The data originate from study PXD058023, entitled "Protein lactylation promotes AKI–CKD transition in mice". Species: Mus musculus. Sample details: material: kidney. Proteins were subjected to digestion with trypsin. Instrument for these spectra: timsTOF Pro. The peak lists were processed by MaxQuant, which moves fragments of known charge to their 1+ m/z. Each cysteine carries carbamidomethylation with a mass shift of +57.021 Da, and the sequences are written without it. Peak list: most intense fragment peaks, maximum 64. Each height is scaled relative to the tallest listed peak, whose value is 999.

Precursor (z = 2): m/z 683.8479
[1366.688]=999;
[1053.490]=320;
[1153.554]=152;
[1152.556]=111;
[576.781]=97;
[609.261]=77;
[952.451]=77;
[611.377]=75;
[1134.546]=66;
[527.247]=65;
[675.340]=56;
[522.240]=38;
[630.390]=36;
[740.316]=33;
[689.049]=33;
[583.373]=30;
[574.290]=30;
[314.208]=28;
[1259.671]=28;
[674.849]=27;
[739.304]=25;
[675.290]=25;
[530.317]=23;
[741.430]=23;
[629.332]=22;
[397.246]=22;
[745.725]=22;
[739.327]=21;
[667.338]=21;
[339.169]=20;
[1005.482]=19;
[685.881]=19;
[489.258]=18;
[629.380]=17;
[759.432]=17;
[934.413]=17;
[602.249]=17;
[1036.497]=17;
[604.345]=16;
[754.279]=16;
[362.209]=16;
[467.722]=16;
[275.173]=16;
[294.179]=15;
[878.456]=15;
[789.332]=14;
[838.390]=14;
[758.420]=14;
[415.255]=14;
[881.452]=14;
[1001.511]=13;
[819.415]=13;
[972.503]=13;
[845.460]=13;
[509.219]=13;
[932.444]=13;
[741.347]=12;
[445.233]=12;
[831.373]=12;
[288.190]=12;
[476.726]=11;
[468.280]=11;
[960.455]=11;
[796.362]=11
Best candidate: TLVTK[hydroxyisobutyryl]ESCSQK
How sure: probable, 90%
Elemental formula: C56H99N15O22S
Theoretical neutral mass: 1365.6810 Da
Intensity explained: 76%
Bonds covered: 8 of 10
Protein: Sodium/myo-inositol cotransporter (Slc5a3, Q9JKZ2)
Protein's organism: Mus musculus
Order not shown by the fragments: T1-L2, Q10-K11
Fragment annotation:
275.173  y2
362.209  y3
522.240  y4
609.261  y5
952.451  y7
476.726  y7^2
1053.490  y8
527.247  y8^2
1152.556  y9
576.781  y9^2
314.208  b3
415.255  b4
629.380  b5
758.420  b6
845.460  b7
1005.482  b8
934.413  y7-H2O
467.722  y7-H2O^2
1134.546  y9-H2O
397.246  b4-H2O
611.377  b5-H2O
674.849  p-H2O^2
675.340  p-NH3^2
1366.688  p
1153.554  y9 iso1